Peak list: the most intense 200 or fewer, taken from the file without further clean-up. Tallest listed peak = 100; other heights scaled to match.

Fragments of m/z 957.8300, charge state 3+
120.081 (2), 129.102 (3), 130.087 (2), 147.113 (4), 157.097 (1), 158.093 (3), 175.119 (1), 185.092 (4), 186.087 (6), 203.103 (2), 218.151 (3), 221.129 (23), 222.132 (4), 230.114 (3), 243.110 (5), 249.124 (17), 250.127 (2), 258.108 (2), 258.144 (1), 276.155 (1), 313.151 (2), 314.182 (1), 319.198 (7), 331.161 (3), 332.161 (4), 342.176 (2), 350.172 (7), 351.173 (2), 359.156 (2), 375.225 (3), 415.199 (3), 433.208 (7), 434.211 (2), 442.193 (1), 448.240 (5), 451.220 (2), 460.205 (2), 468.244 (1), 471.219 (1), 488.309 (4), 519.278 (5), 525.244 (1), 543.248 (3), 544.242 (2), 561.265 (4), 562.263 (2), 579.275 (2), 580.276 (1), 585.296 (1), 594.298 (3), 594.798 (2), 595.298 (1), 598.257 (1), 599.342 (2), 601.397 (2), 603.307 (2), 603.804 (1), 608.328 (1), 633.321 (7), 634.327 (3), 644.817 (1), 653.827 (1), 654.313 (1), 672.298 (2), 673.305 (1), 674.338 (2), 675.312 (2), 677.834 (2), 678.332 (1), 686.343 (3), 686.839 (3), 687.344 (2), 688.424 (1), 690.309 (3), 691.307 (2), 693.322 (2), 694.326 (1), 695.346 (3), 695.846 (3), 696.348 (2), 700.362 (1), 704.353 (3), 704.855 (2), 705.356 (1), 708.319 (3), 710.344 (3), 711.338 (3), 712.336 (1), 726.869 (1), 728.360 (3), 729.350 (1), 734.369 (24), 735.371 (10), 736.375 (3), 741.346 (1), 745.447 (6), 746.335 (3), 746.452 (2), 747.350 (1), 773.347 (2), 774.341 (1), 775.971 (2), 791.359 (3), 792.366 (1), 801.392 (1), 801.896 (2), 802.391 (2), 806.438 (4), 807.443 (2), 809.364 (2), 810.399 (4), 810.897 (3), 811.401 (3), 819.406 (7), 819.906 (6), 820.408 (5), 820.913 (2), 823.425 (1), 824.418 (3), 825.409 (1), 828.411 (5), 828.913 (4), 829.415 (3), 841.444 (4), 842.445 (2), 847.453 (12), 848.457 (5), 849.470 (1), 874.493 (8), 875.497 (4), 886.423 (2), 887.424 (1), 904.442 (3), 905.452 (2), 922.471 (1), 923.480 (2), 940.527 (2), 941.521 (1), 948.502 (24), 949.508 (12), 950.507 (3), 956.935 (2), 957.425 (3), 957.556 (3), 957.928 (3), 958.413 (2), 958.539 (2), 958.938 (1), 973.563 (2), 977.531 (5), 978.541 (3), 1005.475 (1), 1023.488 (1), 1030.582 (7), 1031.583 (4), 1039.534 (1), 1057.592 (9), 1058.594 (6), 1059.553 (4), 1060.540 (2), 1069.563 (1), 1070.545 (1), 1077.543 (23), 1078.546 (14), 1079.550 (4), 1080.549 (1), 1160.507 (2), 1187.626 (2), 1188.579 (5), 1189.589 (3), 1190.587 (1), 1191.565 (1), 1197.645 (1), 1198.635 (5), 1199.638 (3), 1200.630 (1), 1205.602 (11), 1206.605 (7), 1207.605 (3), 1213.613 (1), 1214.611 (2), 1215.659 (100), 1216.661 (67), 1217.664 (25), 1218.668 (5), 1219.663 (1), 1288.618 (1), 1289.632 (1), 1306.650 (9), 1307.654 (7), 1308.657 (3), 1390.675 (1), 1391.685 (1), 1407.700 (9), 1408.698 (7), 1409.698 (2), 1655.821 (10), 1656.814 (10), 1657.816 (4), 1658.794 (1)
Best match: [Carbamyl]-PESSLFIIASKTFTTQETITNAETAK (90%)
Theoretical neutral mass: 2870.4549 Da | Explained intensity: 40% | Bonds covered: 14 of 25 | Organism: Homo sapiens | Observed mass: 2870.468 Da | Order not fixed by the main ion series: P1-K11, T12-F13
Assigned peaks: 120.08 imm. F; 129.10 y1-H2O; 130.09 y1-NH3; 147.11 y1; 218.15 y2; 313.15 int(TTQ-H2O); 319.20 y3; 331.16 int(TTQ); 332.16 int(TFT-H2O); 350.17 int(TFT); 351.17 int(TFT)+i; 359.16 int(TQE); 448.24 y4; 451.22 int(TFTT); 460.21 int(TTQE); 519.28 y5; 594.30 y11-H2O(2+); 594.80 y11-H2O(2+)+i; 595.30 y11-H2O(2+)+2i; 603.31 y11(2+); 603.80 y11(2+)+i; 633.32 y6; 634.33 y6+i; 653.83 y12(2+); 695.35 y13-H2O(2+); 695.85 y13-H2O(2+)+i; 696.35 y13-H2O(2+)+2i; 704.35 y13(2+); 704.86 y13(2+)+i; 705.36 y13(2+)+2i; 734.37 y7; 735.37 y7+i; 736.38 y7+2i; 819.41 y15-H2O(2+); 819.91 y15-H2O(2+)+i; 820.41 y15-H2O(2+)+2i; 820.91 y15-H2O(2+)+3i; 828.41 y15(2+); 828.91 y15(2+)+i; 829.42 y15(2+)+2i; 847.45 y8; 848.46 y8+i; 948.50 y9; 949.51 y9+i; 950.51 y9+2i; 1069.56 b19(2+); 1070.55 b10-H2O; 1077.54 y10; 1078.55 y10+i; 1079.55 y10+2i; 1080.55 y10+3i; 1188.58 y11-NH3; 1189.59 y11-NH3+i; 1190.59 y11-NH3+2i; 1205.60 y11; 1206.61 y11+i; 1207.61 y11+2i; 1289.63 y12-NH3; 1306.65 y12; 1307.65 y12+i; 1308.66 y12+2i; 1390.68 y13-NH3; 1391.69 y13-NH3+i; 1407.70 y13; 1408.70 y13+i; 1409.70 y13+2i; 1655.82 y15; 1656.81 y15+i; 1657.82 y15+2i

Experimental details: The biological source of the sample is Homo sapiens. Experimental condition: run type: fraction series; strain: HEK293; material: cells; dose: 250 µg peptide; fraction: 03. The fragments were produced by HCD.